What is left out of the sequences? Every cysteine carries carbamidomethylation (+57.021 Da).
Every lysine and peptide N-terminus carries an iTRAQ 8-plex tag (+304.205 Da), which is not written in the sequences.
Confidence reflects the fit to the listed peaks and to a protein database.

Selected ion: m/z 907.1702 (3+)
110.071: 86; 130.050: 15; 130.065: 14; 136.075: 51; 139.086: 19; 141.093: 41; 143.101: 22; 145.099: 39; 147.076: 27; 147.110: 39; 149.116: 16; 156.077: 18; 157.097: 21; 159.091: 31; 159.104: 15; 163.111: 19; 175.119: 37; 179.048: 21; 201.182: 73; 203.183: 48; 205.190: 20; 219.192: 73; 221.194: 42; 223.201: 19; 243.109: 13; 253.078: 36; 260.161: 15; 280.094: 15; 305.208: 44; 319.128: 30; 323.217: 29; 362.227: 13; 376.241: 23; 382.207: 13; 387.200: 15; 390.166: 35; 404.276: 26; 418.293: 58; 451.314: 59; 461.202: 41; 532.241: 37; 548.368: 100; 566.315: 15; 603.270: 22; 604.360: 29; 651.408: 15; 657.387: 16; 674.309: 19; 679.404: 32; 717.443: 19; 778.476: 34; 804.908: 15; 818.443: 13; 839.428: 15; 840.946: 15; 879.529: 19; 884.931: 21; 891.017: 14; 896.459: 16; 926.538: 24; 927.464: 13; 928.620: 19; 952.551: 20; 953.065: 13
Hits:
1. LHEELDTVLGDHQGPLLPK | 90%
PTMs: only the fixed ones
Source protein: Cytochrome P450 (C7M84_004798, A0A3R7MAK3)
Location: 665-683
Species: Penaeus vannamei
Precursor neutral mass: 2718.489 Da
Order not shown by the fragments: H2-L5, D6-Q13, G14-L17
Peak identities: 110.07 (immonium H), 418.29 (b1), 451.31 (y1), 548.37 (y2), 896.46 (b13^2+), 926.54 (b5), 928.62 (y6)

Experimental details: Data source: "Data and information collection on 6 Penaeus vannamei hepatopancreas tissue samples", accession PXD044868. Source species: Penaeus vannamei. The peptides come from proteins digested with trypsin. The instrument was Q Exactive HF.